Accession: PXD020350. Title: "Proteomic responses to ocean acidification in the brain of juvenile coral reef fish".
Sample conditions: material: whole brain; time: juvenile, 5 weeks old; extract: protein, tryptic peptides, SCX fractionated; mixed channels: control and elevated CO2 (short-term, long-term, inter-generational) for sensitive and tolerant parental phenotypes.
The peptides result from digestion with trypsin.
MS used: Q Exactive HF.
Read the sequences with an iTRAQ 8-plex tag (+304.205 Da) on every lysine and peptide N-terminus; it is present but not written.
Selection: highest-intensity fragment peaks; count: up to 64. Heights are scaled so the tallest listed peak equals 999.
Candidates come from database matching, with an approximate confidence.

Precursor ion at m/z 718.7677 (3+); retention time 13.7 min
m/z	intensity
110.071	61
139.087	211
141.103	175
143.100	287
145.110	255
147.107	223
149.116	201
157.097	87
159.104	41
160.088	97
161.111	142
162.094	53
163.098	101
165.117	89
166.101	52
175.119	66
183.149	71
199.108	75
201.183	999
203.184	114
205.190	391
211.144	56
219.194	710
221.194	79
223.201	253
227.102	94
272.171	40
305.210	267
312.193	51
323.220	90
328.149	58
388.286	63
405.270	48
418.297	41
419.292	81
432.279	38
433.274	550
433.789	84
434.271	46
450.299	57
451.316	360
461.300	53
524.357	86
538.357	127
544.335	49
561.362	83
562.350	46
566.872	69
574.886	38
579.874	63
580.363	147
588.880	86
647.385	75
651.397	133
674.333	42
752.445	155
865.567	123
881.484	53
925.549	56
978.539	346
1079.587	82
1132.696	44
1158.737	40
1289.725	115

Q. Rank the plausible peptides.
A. QKPITPETAEK, 0.99

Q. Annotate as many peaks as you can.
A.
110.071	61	unknown
139.087	211	unknown
141.103	175	unknown
143.100	287	unknown
145.110	255	unknown
147.107	223	unknown
149.116	201	unknown
157.097	87	unknown
159.104	41	unknown
160.088	97	unknown
161.111	142	unknown
162.094	53	unknown
163.098	101	unknown
165.117	89	unknown
166.101	52	unknown
175.119	66	unknown
183.149	71	unknown
199.108	75	unknown
201.183	999	unknown
203.184	114	unknown
205.190	391	unknown
211.144	56	unknown
219.194	710	unknown
221.194	79	unknown
223.201	253	unknown
227.102	94	unknown
272.171	40	unknown
305.210	267	whole tag
312.193	51	int(PIT)
323.220	90	unknown
328.149	58	int(TPE)
388.286	63	unknown
405.270	48	unknown
418.297	41	unknown
419.292	81	unknown
432.279	38	unknown
433.274	550	b1
433.789	84	unknown
434.271	46	unknown
450.299	57	unknown
451.316	360	y1
461.300	53	unknown
524.357	86	unknown
538.357	127	b4++
544.335	49	unknown
561.362	83	unknown
562.350	46	y2-H2O
566.872	69	unknown
574.886	38	unknown
579.874	63	b5-H2O++
580.363	147	y2
588.880	86	b5++
647.385	75	unknown
651.397	133	y3
674.333	42	unknown
752.445	155	y4
865.567	123	b2
881.484	53	y5
925.549	56	unknown
978.539	346	y6
1079.587	82	y7
1132.696	44	unknown
1158.737	40	b5-H2O
1289.725	115	y9